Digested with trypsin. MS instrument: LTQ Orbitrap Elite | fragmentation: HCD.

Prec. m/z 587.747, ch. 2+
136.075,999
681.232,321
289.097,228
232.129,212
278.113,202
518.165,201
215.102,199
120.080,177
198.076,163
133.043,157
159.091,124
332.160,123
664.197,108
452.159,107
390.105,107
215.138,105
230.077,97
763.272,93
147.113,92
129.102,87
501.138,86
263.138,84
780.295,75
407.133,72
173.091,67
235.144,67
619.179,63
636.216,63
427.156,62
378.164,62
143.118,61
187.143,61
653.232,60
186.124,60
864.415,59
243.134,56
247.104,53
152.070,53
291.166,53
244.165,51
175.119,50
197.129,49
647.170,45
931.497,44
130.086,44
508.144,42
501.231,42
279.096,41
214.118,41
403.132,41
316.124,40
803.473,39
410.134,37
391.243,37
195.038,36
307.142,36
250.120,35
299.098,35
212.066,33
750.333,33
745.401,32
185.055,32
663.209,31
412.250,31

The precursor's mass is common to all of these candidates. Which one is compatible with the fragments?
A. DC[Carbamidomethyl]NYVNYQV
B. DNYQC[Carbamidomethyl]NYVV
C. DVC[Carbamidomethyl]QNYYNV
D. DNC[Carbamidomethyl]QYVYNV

(D)
Matched b and y fragment ions: 1 for A, 2 for B, 3 for C and 6 for D.

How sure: 0.99
What each peak is: 133.043 imm. C(cam), 136.075 imm. Y, 212.066 b2-H2O, 214.118 y2-H2O, 215.102 y2-NH3, 230.077 b2, 232.129 y2, 235.144 internal-YV-CO, 250.120 internal-YN-CO, 263.138 internal-YV, 278.113 internal-YN, 289.097 internal-C[Carbamidomethyl]Q, 378.164 y3-NH3, 390.105 b3, 452.159 internal-C[Carbamidomethyl]QY, 501.138 b4-NH3, 518.165 b4, 653.232 a5, 663.209 b5-H2O, 664.197 b5-NH3, 681.232 b5, 763.272 b6-NH3, 780.295 b6